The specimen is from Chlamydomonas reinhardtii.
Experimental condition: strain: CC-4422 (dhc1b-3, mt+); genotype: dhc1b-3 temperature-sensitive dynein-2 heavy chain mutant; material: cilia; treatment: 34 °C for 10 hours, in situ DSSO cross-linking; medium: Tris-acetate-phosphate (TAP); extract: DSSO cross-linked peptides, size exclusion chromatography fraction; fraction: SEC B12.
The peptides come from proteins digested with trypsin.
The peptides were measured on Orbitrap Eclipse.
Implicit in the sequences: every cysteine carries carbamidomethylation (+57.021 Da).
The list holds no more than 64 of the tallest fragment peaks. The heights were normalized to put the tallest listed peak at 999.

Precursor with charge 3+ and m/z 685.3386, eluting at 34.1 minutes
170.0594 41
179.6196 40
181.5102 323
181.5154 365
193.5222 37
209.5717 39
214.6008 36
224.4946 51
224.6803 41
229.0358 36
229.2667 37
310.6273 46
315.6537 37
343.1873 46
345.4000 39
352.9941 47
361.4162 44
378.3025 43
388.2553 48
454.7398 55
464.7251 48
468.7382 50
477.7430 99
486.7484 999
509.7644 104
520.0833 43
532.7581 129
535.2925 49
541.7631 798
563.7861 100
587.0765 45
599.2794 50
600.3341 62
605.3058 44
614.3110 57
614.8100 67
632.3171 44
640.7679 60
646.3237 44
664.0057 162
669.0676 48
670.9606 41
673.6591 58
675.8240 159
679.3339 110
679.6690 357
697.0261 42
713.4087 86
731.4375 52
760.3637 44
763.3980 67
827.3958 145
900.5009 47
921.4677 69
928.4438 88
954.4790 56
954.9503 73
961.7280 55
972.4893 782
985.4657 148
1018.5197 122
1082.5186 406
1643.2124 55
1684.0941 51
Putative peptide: WRKLEGSDPGTYEM[+15.9949]IQK, almost certain, 99%
Mods: oxidation on M14 | Molecular formula: C90H140N24O29S | Error: +0.0 ppm | Backbone bonds with an ion: 9 of 16 | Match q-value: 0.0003 | Precursor neutral mass: 2052.994 Da
Ion assignments:
ion	m/z
y3+	388.2553
y4+	535.2925
y6+	827.3958
y7+	928.4438
y7++	464.7251
y8+	985.4657
y9+	1082.5186
y9++	541.7631
y10++	599.2794
b2+	343.1873
b5+	713.4087
b8+	972.4893
b8++	486.7484
b10++	563.7861
b11++	614.3110
b13++	760.3637
y5-CH4SO+	600.3341
y5-H2O+	646.3237
y6-CH4SO+	763.3980
y8-CH4SO+	921.4677
y9-CH4SO+	1018.5197
y9-CH4SO++	509.7644
y9-H2O++	532.7581
b8-H2O+	954.4790
b8-H2O++	477.7430
b11-H2O++	605.3058
prec-CH4SO+++	664.0057
prec-H2O+++	679.3339
prec-NH3+++	679.6690
b11++ M+1	614.8100